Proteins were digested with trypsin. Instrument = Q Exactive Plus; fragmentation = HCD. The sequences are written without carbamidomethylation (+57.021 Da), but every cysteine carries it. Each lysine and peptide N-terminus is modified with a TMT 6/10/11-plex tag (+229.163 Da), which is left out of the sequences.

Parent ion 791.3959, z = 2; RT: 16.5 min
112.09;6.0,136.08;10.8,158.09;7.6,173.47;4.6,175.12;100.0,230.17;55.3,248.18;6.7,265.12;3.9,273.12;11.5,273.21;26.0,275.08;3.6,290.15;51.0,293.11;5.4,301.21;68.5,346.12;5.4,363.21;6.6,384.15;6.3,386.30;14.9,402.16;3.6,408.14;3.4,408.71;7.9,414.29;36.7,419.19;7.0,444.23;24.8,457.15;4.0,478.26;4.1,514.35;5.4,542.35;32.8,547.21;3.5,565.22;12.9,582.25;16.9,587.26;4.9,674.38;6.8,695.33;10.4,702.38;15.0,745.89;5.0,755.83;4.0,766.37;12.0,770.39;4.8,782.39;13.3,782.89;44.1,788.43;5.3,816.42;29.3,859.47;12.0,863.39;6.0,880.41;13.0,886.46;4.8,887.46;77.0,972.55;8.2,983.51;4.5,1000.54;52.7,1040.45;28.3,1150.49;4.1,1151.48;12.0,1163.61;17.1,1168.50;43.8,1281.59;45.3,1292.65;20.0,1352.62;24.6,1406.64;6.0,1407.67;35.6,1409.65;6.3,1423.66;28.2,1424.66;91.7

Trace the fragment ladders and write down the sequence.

Precursor (2+) at m/z 791.3959: neutral mass 1580.777 Da.

Reading from the C-terminal end, the y series starts at water plus a proton (19.018):
y1 175.12: +156.10 = R
y2 290.15: +115.03 = D
y3 419.19: +129.04 = E
y4 582.25: +163.06 = Y
y5 695.33: +113.08 = L/I
y6 766.37: +71.04 = A
y7 880.41: +114.04 = N
y8 1040.45: +160.04 = C(+57.02)
y9 1168.50: +128.05 = Q
y10 1281.59: +113.09 = L/I
Delta (MH+ - last y): 300.19 = A with the terminal +229.16

Here is the b series, read from the N-terminus and starting from a proton (1.007):
b1 301.21: +300.20 = A with the terminal +229.16
b2 414.29: +113.08 = L/I
b3 542.35: +128.06 = Q
b4 702.38: +160.03 = C(+57.02)
b5 816.42: +114.04 = N
b6 887.46: +71.04 = A
b7 1000.54: +113.08 = L/I
b8 1163.61: +163.07 = Y
b9 1292.65: +129.04 = E
b10 1407.67: +115.02 = D
Remainder from the last b ion to MH+ minus water: 156.10 = R

With a calculated mass of 1580.782 Da, AIQCNAIYEDR is the matched peptide. The steps do not tell L from I, so the letters chosen there are not shown by the ladders.

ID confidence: 0.99
Peak assignments: 112.09 = imm. R-NH3, 136.08 = imm. Y, 158.09 = y1-NH3, 175.12 = y1, 230.17 = intact tag, 265.12 = internal YE-CO, 273.12 = y2-NH3, 273.21 = a1, 275.08 = internal CN, 290.15 = y2, 293.11 = internal YE, 301.21 = b1, 346.12 = internal CNA, 386.30 = a2, 402.16 = y3-NH3, 408.14 = internal YED, 414.29 = b2, 419.19 = y3, 514.35 = a3, 542.35 = b3, 565.22 = y4-NH3, 582.25 = y4, 674.38 = a4, 695.33 = y5, 702.38 = b4, 766.37 = y6, 782.39 = precursor-H2O++, 782.89 = precursor-NH3++, 788.43 = a5, 816.42 = b5, 859.47 = a6, 863.39 = y7-NH3, 880.41 = y7, 887.46 = b6, 972.55 = a7, 983.51 = b7-NH3, 1000.54 = b7, 1040.45 = y8, 1150.49 = y9-H2O, 1151.48 = y9-NH3, 1163.61 = b8, 1168.50 = y9, 1281.59 = y10, 1292.65 = b9, 1407.67 = b10